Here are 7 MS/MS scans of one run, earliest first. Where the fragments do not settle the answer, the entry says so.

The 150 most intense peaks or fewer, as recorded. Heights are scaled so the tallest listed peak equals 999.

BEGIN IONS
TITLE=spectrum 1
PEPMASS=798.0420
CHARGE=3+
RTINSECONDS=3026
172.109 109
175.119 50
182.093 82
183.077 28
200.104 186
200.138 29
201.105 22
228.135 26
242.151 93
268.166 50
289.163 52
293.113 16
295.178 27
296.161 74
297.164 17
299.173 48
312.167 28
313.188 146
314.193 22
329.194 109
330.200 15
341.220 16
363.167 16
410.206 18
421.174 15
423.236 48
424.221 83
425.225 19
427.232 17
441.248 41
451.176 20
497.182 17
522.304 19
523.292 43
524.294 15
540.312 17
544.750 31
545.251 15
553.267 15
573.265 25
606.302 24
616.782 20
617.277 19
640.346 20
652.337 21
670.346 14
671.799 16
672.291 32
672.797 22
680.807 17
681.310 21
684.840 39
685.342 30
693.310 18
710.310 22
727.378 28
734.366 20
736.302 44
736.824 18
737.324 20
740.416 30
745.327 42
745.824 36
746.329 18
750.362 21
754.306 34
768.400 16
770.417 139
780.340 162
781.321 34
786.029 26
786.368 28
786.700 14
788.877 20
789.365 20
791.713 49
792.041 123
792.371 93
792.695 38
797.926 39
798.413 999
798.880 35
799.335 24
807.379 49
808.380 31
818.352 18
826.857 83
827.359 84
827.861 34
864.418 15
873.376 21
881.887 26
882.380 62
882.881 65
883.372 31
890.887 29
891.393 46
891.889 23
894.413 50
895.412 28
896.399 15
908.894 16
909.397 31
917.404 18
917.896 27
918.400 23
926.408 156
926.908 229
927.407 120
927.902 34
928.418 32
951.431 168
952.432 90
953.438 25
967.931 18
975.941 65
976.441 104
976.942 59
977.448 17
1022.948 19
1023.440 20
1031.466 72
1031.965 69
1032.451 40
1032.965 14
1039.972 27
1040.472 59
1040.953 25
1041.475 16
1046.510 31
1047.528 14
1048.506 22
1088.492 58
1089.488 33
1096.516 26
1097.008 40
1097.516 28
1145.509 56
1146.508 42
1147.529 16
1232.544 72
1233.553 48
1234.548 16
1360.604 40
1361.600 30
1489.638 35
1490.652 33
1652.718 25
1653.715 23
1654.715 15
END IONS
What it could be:
1) QAIQVAQYEQSGHGSGGSGGYPGR picked at isotope +1: 99%
Bonds covered: 18 of 23
Measured neutral mass: 2391.104 Da (M+1 peak)
Assignments:
ion	m/z
a(2)	172.11
y(1)	175.12
b(2)-H2O	182.09
b(2)-NH3	183.08
b(2)	200.10
int QV-CO	200.14
b(2)+i	201.11
int QV	228.14
int IQ	242.15
int YE	293.11
b(3)-H2O	295.18
b(3)-NH3	296.16
b(3)-NH3+i	297.16
int QVA	299.17
y(3)-NH3	312.17
b(3)	313.19
b(3)+i	314.19
y(3)	329.19
y(3)+i	330.20
int IQV	341.22
int AQY	363.17
int QYE	421.17
b(4)-H2O	423.24
b(4)-NH3	424.22
b(4)-NH3+i	425.23
int QVAQ	427.23
b(4)	441.25
b(5)-H2O	522.30
b(5)-NH3	523.29
b(5)-NH3+i	524.29
b(5)	540.31
y(12)(2+)	544.75
y(12)(2+)+i	545.25
y(13)(2+)	573.27
y(6)	606.30
y(14)(2+)	616.78
y(15)-H2O(2+)	671.80
y(15)-NH3(2+)	672.29
y(15)-NH3(2+)+i	672.80
y(15)(2+)	680.81
y(15)(2+)+i	681.31
y(16)(2+)	745.33
y(16)(2+)+i	745.82
y(16)(2+)+2i	746.33
y(8)	750.36
y(9)-H2O	789.37
p-H2O(3+)	791.71
p-NH3(3+)	792.04
p-NH3(3+)+i	792.37
y(9)	807.38
y(9)+i	808.38
y(17)-NH3(2+)	818.35
y(17)(2+)	826.86
y(17)(2+)+i	827.36
y(17)(2+)+2i	827.86
y(18)-H2O(2+)	881.89
y(18)-NH3(2+)	882.38
y(18)-NH3(2+)+i	882.88
y(18)(2+)	890.89
y(18)(2+)+i	891.39
y(18)(2+)+2i	891.89
y(10)	894.41
y(10)+i	895.41
y(19)-H2O(2+)	917.40
y(19)-NH3(2+)	917.90
y(19)-NH3(2+)+i	918.40
y(19)(2+)	926.41
y(19)(2+)+i	926.91
y(19)(2+)+2i	927.41
y(19)(2+)+3i	927.90
y(11)	951.43
y(11)+i	952.43
y(11)+2i	953.44
y(20)(2+)	975.94
y(20)(2+)+i	976.44
y(20)(2+)+2i	976.94
y(20)(2+)+3i	977.45
y(21)-NH3(2+)	1031.47
y(21)-NH3(2+)+i	1031.97
y(21)(2+)	1039.97
y(21)(2+)+i	1040.47
y(12)	1088.49
y(12)+i	1089.49
y(22)(2+)	1096.52
y(22)(2+)+i	1097.01
y(22)(2+)+2i	1097.52
y(13)	1145.51
y(13)+i	1146.51
y(14)	1232.54
y(14)+i	1233.55
y(14)+2i	1234.55
y(15)	1360.60
y(15)+i	1361.60
y(16)	1489.64
y(16)+i	1490.65
y(17)	1652.72
y(17)+i	1653.72
y(17)+2i	1654.72

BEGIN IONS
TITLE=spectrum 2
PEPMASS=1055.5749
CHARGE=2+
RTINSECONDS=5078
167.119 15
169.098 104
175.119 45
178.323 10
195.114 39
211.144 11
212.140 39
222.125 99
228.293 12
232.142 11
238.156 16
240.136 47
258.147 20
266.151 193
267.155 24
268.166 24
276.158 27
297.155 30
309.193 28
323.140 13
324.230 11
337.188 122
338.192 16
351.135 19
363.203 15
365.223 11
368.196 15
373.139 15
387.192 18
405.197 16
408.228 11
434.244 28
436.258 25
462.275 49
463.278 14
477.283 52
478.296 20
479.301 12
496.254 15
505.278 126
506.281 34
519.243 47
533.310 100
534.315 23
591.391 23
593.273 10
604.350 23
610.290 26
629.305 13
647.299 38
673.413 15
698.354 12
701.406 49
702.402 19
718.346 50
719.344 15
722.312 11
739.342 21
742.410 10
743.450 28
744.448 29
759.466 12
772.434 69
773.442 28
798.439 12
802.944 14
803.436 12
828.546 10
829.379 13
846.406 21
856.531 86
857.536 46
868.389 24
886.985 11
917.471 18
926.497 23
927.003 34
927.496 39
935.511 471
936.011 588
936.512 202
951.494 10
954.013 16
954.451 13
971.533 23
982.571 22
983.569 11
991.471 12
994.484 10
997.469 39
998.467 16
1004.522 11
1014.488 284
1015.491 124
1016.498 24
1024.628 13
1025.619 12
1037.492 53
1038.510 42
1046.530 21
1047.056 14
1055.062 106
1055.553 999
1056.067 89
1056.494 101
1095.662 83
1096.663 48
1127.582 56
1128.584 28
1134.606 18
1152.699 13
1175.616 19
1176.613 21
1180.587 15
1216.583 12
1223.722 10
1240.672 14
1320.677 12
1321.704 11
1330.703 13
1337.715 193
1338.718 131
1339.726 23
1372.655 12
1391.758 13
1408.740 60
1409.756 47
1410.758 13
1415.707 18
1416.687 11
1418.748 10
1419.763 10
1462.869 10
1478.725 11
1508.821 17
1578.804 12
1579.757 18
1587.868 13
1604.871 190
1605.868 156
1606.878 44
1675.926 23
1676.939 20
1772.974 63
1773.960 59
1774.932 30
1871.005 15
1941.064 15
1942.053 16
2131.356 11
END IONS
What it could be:
1) APAPPAPVAPIIPAQAQNEEK picked at isotope +1: 99%
Bonds covered: 16 of 20
Measured neutral mass: 2109.135 Da (M+1 peak)
Assignments:
ion	m/z
int PP-CO	167.12
b(2)	169.10
int PP	195.11
int PI	211.14
a(3)	212.14
b(3)-H2O	222.13
b(3)	240.14
y(2)-H2O	258.15
int PAP	266.15
int PAP+i	267.16
int APV	268.17
y(2)	276.16
int PAQ	297.16
a(4)	309.19
int PII	324.23
b(4)	337.19
b(4)+i	338.19
int PAPP	363.20
int PAPV	365.22
int PAQA	368.20
int NEE	373.14
y(3)-H2O	387.19
y(3)	405.20
b(5)	434.24
int PAPVA	436.26
int PPAPV	462.28
int PPAPV+i	463.28
a(6)	477.28
int PAQAQ	496.25
b(6)	505.28
b(6)+i	506.28
y(4)	519.24
int PPAPVA	533.31
int PPAPVA+i	534.32
int PVAPII	591.39
y(5)	647.30
b(8)	701.41
y(6)	718.35
y(6)+i	719.34
a(9)	744.45
b(9)	772.43
b(9)+i	773.44
y(15)(2+)	802.94
y(7)-NH3	829.38
y(7)	846.41
y(17)(2+)	886.99
y(18)-H2O(2+)	926.50
y(18)-NH3(2+)	927.00
y(18)-NH3(2+)+i	927.50
y(18)(2+)	935.51
y(18)(2+)+i	936.01
y(18)(2+)+2i	936.51
b(11)	982.57
b(11)+i	983.57
y(9)-NH3	997.47
y(9)-NH3+i	998.47
y(9)	1014.49
y(9)+i	1015.49
y(9)+2i	1016.50
b(12)	1095.66
b(12)+i	1096.66
y(10)	1127.58
y(10)+i	1128.58
y(11)	1240.67
y(12)-NH3	1320.68
y(12)	1337.72
y(12)+i	1338.72
y(12)+2i	1339.73
y(13)	1408.74
b(16)	1462.87
y(15)-NH3	1587.87
y(15)	1604.87
y(15)+i	1605.87
y(15)+2i	1606.88
y(16)	1675.93
y(16)+i	1676.94
y(17)	1772.97
y(19)	1941.06
y(19)+i	1942.05

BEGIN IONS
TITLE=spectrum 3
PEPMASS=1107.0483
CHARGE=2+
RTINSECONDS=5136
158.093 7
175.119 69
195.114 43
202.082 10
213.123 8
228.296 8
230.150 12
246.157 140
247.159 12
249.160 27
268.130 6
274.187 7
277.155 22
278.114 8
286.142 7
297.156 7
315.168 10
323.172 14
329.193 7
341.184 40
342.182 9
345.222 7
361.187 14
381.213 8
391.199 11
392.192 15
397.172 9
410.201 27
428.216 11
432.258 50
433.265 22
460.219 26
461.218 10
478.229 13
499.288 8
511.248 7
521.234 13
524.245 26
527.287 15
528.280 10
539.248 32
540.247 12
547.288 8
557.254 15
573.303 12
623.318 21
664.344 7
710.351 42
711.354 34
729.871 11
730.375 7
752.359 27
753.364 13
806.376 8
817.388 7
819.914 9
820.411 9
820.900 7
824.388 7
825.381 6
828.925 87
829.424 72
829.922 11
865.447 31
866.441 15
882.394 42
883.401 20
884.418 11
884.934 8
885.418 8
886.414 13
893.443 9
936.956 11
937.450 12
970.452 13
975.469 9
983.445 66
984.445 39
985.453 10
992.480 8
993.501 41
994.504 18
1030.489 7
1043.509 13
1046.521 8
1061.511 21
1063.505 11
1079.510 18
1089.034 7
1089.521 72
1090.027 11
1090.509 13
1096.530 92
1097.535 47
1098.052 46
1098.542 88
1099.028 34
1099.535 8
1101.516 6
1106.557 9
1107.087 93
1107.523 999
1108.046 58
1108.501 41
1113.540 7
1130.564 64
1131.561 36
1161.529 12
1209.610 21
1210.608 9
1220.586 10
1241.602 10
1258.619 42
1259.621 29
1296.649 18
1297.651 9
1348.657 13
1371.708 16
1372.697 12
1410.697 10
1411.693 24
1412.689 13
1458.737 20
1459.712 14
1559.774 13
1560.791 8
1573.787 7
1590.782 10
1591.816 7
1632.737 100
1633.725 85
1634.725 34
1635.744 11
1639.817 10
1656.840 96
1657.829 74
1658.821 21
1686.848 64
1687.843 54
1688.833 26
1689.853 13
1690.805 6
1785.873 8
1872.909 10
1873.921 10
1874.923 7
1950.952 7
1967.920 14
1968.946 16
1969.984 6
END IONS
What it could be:
1) [Acetyl]-LGQSEPTSLQHQLEVYDAR: 70%
2) other: 30%
Measured neutral mass: 2212.082 Da
Assignments:
ion	m/z
y(1)-NH3	158.09
y(1)	175.12
b(2)-H2O	195.11
b(2)	213.12
y(2)	246.16
y(2)+i	247.16
int PTS-H2O	268.13
int PTS	286.14
b(3)-H2O	323.17
b(3)	341.18
y(3)	361.19
b(4)-H2O	410.20
b(4)	428.22
y(4)	524.25
int PTSLQ	527.29
b(5)-H2O	539.25
b(5)-H2O+i	540.25
b(5)	557.25
y(5)	623.32
int PTSLQH	664.34
y(12)(2+)	729.87
y(12)(2+)+i	730.38
y(6)	752.36
y(6)+i	753.36
y(14)-H2O(2+)	819.91
y(14)-H2O(2+)+i	820.41
b(8)-H2O	824.39
y(14)(2+)	828.93
y(14)(2+)+i	829.42
y(14)(2+)+2i	829.92
y(7)	865.45
y(15)-NH3(2+)	884.93
y(15)(2+)	893.44
y(16)(2+)	936.96
y(16)(2+)+i	937.45
b(17)-H2O(2+)	975.47
y(17)-NH3(2+)	992.48
y(8)	993.50
y(8)+i	994.50
p-H2O(2+)	1098.05
p-NH3(2+)	1098.54
y(9)-NH3	1113.54
y(9)	1130.56
y(9)+i	1131.56
b(11)	1220.59
y(10)-NH3	1241.60
y(10)	1258.62
y(10)+i	1259.62
b(12)	1348.66
y(11)	1371.71
y(12)	1458.74
y(13)	1559.77
b(14)	1590.78
y(14)-NH3	1639.82
y(14)	1656.84
y(14)+i	1657.83
y(14)+2i	1658.82
y(15)	1785.87
y(16)	1872.91
y(16)+i	1873.92
y(16)+2i	1874.92
b(17)	1967.92

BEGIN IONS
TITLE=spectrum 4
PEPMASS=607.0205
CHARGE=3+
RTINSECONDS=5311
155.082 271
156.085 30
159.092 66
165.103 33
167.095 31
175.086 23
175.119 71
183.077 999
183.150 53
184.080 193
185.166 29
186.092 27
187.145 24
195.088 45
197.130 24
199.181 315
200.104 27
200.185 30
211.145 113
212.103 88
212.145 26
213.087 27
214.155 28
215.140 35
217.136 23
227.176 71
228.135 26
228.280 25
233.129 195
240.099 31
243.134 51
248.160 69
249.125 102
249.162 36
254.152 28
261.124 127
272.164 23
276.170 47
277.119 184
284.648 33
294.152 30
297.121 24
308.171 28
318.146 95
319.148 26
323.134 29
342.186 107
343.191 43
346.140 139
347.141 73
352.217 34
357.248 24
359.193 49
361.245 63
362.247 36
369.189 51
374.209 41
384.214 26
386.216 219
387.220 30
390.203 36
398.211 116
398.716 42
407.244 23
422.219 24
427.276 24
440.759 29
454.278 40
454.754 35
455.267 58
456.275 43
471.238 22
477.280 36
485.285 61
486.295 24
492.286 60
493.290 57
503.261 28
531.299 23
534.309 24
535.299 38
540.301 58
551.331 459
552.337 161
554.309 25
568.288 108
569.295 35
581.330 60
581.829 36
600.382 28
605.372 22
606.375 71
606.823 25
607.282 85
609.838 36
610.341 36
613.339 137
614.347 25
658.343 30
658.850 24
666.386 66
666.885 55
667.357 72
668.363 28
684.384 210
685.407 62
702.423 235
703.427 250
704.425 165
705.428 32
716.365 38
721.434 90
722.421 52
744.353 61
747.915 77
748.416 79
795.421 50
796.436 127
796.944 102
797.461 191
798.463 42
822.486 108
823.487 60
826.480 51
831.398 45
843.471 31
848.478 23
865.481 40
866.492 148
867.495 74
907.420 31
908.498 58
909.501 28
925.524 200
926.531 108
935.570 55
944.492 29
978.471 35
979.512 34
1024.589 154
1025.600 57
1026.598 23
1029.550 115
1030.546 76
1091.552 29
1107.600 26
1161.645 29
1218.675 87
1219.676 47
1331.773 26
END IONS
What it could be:
1) LLPYIGHVQIAQVPNR picked at isotope +1: 99%
Bonds covered: 13 of 15
Measured neutral mass: 1818.040 Da (M+1 peak)
Assignments:
ion	m/z
y(1)	175.12
a(2)	199.18
a(2)+i	200.19
b(2)	227.18
int IGH	308.17
y(3)-NH3	369.19
int LPY	374.21
y(3)	386.22
y(3)+i	387.22
int IGHV	407.24
int GHVQ	422.22
y(8)-NH3(2+)	454.75
int YIGH	471.24
y(4)	485.29
y(14)(3+)	531.30
int PYIGH	568.29
int PYIGH+i	569.30
y(10)(2+)	581.33
y(10)(2+)+i	581.83
b(5)	600.38
y(11)(2+)	609.84
y(11)(2+)+i	610.34
y(5)	613.34
y(5)+i	614.35
y(12)(2+)	666.39
y(12)(2+)+i	666.89
y(6)-NH3	667.36
y(6)-NH3+i	668.36
y(6)	684.38
y(13)(2+)	747.92
y(13)(2+)+i	748.42
y(14)(2+)	796.44
y(14)(2+)+i	796.94
y(7)	797.46
y(7)+i	798.46
y(8)-NH3	908.50
y(8)-NH3+i	909.50
y(8)	925.52
y(8)+i	926.53
y(9)	1024.59
y(9)+i	1025.60
y(9)+2i	1026.60
y(10)	1161.65
y(11)	1218.68
y(11)+i	1219.68
y(12)	1331.77

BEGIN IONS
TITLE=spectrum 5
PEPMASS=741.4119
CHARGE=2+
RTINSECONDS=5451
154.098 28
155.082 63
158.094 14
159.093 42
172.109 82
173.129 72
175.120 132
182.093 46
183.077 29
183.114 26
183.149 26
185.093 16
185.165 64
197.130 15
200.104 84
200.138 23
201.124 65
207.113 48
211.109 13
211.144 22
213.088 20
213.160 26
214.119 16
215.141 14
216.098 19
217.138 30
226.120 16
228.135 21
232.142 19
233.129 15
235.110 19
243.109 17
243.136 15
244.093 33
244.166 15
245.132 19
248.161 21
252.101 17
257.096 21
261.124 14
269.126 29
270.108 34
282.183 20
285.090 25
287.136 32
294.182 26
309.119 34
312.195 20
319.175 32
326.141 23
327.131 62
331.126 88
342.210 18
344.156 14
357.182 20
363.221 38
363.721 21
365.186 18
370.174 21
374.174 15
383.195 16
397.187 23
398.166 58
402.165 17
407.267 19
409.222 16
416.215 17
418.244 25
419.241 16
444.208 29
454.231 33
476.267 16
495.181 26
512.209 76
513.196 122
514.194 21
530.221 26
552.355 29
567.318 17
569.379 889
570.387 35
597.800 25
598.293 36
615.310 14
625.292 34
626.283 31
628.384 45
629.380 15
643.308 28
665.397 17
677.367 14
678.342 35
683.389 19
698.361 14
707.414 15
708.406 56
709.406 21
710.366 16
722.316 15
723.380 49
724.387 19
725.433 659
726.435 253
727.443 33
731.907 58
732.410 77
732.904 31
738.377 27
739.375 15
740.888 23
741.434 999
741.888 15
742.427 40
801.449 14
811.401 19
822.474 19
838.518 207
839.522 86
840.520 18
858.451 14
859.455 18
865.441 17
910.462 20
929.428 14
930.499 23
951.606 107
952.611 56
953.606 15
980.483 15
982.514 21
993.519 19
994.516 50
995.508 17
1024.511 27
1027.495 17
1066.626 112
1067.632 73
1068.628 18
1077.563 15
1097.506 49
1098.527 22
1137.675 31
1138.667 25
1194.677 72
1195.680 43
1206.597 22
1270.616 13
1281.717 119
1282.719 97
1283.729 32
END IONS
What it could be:
1) QASGADILPPIVSGR picked at isotope +1: 99%
Bonds covered: 12 of 14
Measured neutral mass: 1480.809 Da (M+1 peak)
Assignments:
ion	m/z
y(1)-NH3	158.09
a(2)	172.11
y(1)	175.12
b(2)-H2O	182.09
b(2)-NH3	183.08
int LP-CO	183.15
int IV-CO	185.17
b(2)	200.10
int LP	211.14
int IV	213.16
int ASG	216.10
y(2)	232.14
int GAD	244.09
b(3)-H2O	269.13
b(3)-NH3	270.11
b(3)	287.14
y(3)	319.18
b(4)-H2O	326.14
b(4)-NH3	327.13
int SGAD	331.13
b(4)	344.16
y(7)(2+)	363.22
y(7)(2+)+i	363.72
b(5)-H2O	397.19
b(5)-NH3	398.17
int PPIV	407.27
y(4)	418.24
b(6)-H2O	512.21
b(6)-NH3	513.20
b(6)	530.22
a(7)	615.31
b(7)-H2O	625.29
b(7)-NH3	626.28
y(6)	628.38
b(7)	643.31
y(7)-H2O	707.41
y(7)-NH3	708.41
y(7)-NH3+i	709.41
y(7)	725.43
y(7)+i	726.44
y(7)+2i	727.44
p-H2O(2+)	731.91
p-NH3(2+)	732.41
b(8)-H2O	738.38
b(8)-H2O+i	739.38
y(8)	838.52
y(8)+i	839.52
y(8)+2i	840.52
y(9)	951.61
y(9)+i	952.61
y(10)	1066.63
y(10)+i	1067.63
y(10)+2i	1068.63
y(11)	1137.68
y(12)	1194.68
y(12)+i	1195.68
y(13)	1281.72
y(13)+i	1282.72
y(13)+2i	1283.73

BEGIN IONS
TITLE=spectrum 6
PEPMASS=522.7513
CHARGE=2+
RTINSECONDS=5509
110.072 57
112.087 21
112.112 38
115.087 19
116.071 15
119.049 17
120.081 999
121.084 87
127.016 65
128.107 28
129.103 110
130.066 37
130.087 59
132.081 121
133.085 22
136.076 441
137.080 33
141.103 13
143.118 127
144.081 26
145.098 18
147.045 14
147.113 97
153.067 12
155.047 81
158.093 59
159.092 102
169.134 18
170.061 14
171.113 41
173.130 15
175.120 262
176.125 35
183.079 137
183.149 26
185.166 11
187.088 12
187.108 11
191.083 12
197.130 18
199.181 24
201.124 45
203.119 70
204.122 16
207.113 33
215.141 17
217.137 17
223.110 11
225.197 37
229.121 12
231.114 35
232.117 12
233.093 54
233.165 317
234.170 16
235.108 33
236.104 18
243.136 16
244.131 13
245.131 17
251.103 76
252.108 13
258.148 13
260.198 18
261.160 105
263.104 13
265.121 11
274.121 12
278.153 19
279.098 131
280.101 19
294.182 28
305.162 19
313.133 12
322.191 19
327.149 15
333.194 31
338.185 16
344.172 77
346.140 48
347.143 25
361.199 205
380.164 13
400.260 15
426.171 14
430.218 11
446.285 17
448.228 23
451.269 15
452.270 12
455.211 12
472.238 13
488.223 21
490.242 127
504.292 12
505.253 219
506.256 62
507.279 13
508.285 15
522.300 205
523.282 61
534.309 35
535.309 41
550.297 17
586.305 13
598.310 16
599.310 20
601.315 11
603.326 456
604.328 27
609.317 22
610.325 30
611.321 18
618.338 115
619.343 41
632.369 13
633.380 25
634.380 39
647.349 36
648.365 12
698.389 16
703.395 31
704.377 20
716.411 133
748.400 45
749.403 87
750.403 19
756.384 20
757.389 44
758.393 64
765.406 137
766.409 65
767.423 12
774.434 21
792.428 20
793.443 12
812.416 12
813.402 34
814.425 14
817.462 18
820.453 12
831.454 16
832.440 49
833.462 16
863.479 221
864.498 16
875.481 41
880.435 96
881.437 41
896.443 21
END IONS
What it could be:
1) YDFLGSWR picked at isotope +1: 99%
Bonds covered: 7 of 7
Measured neutral mass: 1043.488 Da (M+1 peak)
Assignments:
ion	m/z
R-NH3 immonium	112.09
F immonium	120.08
F immonium+i	121.08
Y immonium	136.08
Y immonium+i	137.08
int LG-CO	143.12
y(1)-NH3	158.09
W immonium	159.09
int LG	171.11
y(1)	175.12
y(1)+i	176.13
int FL-CO	233.17
int FL-CO+i	234.17
int DF-CO	235.11
a(2)	251.10
a(2)+i	252.11
int FL	261.16
int DF	263.10
int SW	274.12
b(2)	279.10
b(2)+i	280.10
y(2)-NH3	344.17
y(2)	361.20
b(3)	426.17
y(3)-H2O	430.22
y(3)	448.23
y(4)-NH3	488.22
y(4)	505.25
y(4)+i	506.26
y(5)-NH3	601.32
y(5)	618.34
y(5)+i	619.34
y(6)	765.41
y(6)+i	766.41
y(7)	880.44
y(7)+i	881.44

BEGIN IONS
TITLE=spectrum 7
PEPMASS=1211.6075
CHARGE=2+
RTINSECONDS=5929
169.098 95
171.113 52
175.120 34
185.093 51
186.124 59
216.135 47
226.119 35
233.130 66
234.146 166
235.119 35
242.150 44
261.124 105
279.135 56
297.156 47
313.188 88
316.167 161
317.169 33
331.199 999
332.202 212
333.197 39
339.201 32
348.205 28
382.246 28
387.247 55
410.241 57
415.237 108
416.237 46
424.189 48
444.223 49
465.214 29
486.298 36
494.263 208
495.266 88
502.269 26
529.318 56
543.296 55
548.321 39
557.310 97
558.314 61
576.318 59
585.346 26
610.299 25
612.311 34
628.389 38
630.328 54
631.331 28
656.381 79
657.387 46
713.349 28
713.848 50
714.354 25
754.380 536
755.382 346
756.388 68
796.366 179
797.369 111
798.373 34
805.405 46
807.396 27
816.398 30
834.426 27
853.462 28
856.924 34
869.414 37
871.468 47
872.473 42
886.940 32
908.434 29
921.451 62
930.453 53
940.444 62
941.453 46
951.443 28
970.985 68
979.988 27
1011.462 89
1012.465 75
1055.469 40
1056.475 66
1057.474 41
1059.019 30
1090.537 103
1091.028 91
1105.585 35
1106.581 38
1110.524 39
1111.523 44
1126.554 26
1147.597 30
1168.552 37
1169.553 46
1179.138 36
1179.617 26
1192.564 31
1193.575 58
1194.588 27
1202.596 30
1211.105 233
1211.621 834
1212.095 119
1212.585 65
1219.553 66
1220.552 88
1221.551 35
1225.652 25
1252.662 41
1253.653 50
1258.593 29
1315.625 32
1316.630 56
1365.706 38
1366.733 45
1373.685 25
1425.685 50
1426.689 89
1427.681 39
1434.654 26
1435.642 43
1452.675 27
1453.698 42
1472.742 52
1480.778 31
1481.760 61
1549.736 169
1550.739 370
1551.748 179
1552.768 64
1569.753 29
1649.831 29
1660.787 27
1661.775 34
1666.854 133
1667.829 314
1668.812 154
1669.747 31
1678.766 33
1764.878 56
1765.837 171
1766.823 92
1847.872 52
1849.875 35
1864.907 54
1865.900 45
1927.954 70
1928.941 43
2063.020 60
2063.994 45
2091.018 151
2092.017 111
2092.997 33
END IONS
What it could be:
1) LGAPAFVSQ[Deamidated]PHFLDADPYYPSK picked at isotope +1: 85%
2) LGAPAFVSQPHFLDADPYYPSK picked at isotope +2: 5%
Bonds covered: 19 of 21
Measured neutral mass: 2421.200 Da (M+1 peak)
Assignments for the first candidate:
ion	m/z
int AP	169.10
b(2)	171.11
int PS	185.09
y(2)-H2O	216.14
int GAP	226.12
int PY-CO	233.13
y(2)	234.15
int PH	235.12
b(3)	242.15
int PY	261.12
int GAPA	297.16
y(3)-H2O	313.19
int PAF	316.17
int PAF+i	317.17
y(3)	331.20
y(3)+i	332.20
b(4)	339.20
a(5)	382.25
b(5)	410.24
int PAFV	415.24
int PAFV+i	416.24
int PYY	424.19
y(4)	494.26
y(4)+i	495.27
int PAFVS	502.27
a(6)	529.32
b(6)	557.31
b(6)+i	558.31
int PHFLD	610.30
a(7)	628.39
b(7)	656.38
b(7)+i	657.39
y(6)	754.38
y(6)+i	755.38
y(6)+2i	756.39
b(16)(2+)	834.43
y(7)	869.41
y(8)	940.44
y(8)+i	941.45
y(9)	1055.47
y(9)+i	1056.48
y(9)+2i	1057.47
y(19)(2+)	1090.54
b(11)	1106.58
y(10)	1168.55
y(10)+i	1169.55
p-NH3(2+)	1202.60
p(2+)	1211.11
b(12)	1253.65
y(11)	1315.63
y(11)+i	1316.63
b(13)	1366.73
y(12)-H2O	1434.65
y(12)-NH3	1435.64
y(12)	1452.68
b(14)	1481.76
y(13)	1549.74
y(13)+i	1550.74
y(13)+2i	1551.75
b(16)-H2O	1649.83
y(14)-H2O	1660.79
y(14)-NH3	1661.78
b(16)	1667.83
y(14)	1678.77
b(17)	1764.88
y(15)	1765.84
y(16)-NH3	1847.87
y(16)	1864.91
y(16)+i	1865.90
b(18)	1927.95
b(18)+i	1928.94
b(19)	2091.02
b(19)+i	2092.02

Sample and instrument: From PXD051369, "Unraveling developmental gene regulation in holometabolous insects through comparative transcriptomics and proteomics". The sample is from Bombyx mori. Conditions of this sample: material: whole animal; time: pupa, day 3 post-pupation; stage: pupa. Digestion of the proteins employed trypsin. Spectra were recorded on Orbitrap Exploris 480 using HCD fragmentation.